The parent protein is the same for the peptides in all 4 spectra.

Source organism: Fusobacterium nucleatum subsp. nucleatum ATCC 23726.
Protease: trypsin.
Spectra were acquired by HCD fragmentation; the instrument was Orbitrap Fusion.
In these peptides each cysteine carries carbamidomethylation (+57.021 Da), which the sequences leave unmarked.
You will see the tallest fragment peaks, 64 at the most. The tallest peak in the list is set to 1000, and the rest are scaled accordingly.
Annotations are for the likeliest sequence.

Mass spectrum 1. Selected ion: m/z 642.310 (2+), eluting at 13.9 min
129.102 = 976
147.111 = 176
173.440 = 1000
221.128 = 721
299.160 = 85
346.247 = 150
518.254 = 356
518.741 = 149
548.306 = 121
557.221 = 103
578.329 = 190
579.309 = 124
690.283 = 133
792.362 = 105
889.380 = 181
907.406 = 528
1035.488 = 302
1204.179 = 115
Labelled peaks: 147.111 (y1), 346.247 (y3), 548.306 (y5), 792.362 (y7), 907.406 (y8), 1035.488 (y9), 518.254 (y9(2+)), 129.102 (y1-H2O), 889.380 (y8-H2O), 221.128 (a2)
Ranking:
- TFKDEDSDAKK 0.99

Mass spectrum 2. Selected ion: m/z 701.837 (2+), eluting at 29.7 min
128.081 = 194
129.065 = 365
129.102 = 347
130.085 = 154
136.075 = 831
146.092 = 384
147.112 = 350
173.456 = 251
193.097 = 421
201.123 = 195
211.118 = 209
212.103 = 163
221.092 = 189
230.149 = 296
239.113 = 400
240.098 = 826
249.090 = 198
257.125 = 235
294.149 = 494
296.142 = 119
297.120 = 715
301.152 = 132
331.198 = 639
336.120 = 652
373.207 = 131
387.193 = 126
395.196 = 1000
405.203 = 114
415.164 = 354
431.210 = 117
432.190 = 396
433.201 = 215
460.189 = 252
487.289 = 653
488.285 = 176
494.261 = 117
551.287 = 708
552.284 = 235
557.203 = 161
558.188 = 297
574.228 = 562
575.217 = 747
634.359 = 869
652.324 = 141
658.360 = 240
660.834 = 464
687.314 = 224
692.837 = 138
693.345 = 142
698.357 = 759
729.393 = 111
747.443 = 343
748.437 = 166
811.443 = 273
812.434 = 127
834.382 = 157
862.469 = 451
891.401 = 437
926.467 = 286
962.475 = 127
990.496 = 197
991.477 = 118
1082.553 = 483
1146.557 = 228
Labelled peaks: 147.112 (y1), 294.149 (y2), 395.196 (y3), 494.261 (y4), 551.287 (y5), 698.357 (y6), 811.443 (y7), 926.467 (y8), 1146.557 (y10), 257.125 (b2), 129.102 (y1-H2O), 130.085 (y1-NH3), 230.149 (y2-CH4SO), 331.198 (y3-CH4SO), 487.289 (y5-CH4SO), 634.359 (y6-CH4SO), 747.443 (y7-CH4SO), 862.469 (y8-CH4SO), 1082.553 (y10-CH4SO), 239.113 (b2-H2O), 240.098 (b2-NH3), 297.120 (b3-NH3), 460.189 (b4-NH3), 574.228 (b5-H2O), 575.217 (b5-NH3), 687.314 (b6-H2O), 834.382 (b7-H2O), 891.401 (b8-H2O), 692.837 (p-H2O(2+)), 193.097 (GY-CO internal), 201.123 (VT internal), 221.092 (GY internal), 249.090 (TM[Oxidation] internal), 336.120 (GYD internal), 136.075 (immonium Y), 693.345 (p-H2O(2+) iso1)
Ranking:
- QQGYDIFGVTM[Oxidation]K 0.99

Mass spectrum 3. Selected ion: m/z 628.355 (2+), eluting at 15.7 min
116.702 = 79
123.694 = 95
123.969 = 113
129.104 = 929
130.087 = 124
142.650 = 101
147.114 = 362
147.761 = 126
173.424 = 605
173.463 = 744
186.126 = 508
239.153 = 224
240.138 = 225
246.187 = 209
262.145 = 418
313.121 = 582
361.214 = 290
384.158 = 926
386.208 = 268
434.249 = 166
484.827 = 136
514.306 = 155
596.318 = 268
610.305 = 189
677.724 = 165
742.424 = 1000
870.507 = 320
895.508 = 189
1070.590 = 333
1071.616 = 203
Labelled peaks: 147.114 (y1), 262.145 (y2), 361.214 (y3), 742.424 (y7), 870.507 (y8), 1070.590 (y10), 186.126 (b2), 386.208 (b4), 514.306 (b5), 895.508 (b9), 129.104 (y1-H2O), 130.087 (y1-NH3), 239.153 (b3-H2O), 240.138 (b3-NH3)
Ranking:
- GKAEKPGNIVDK 0.99

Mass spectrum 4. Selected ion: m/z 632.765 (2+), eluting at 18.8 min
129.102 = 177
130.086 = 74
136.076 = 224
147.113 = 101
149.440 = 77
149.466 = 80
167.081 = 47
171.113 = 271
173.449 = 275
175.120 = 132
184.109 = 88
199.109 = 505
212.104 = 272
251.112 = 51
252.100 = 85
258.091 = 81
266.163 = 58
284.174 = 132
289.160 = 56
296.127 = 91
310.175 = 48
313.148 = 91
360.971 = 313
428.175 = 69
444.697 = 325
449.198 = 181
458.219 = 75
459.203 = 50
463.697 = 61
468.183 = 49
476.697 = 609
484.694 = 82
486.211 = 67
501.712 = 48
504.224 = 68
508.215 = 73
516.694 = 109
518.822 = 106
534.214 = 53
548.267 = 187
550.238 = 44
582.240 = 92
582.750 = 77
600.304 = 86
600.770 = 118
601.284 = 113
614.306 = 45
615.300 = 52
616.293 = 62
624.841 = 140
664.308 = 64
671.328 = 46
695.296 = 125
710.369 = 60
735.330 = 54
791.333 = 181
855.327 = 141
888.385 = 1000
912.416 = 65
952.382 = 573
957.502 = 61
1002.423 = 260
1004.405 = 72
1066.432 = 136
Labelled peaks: 175.120 (y1), 289.160 (y2), 449.198 (y3), 548.267 (y4), 695.296 (y5), 855.327 (y6), 428.175 (y6(2+)), 952.382 (y7), 476.697 (y7(2+)), 1066.432 (y8), 582.240 (y9(2+)), 199.109 (b2), 313.148 (b3), 791.333 (y6-CH4SO), 888.385 (y7-CH4SO), 444.697 (y7-CH4SO(2+)), 468.183 (y7-NH3(2+)), 1002.423 (y8-CH4SO), 296.127 (b3-NH3), 171.113 (a2), 600.770 (p-CH4SO(2+))
Ranking:
- TPNPCM[Oxidation]VCNR 0.99

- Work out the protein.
  tRNA-specific 2-thiouridylase MnmA 1 (mnmA1, Q8R5X3).

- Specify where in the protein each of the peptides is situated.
  QQGYDIFGVTMK (45-56), TFKDEDSDAKK (57-67), TPNPCMVCNR (102-111), GKAEKPGNIVDK (218-229).

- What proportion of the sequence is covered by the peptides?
  45 of 362 residues, which is 12%.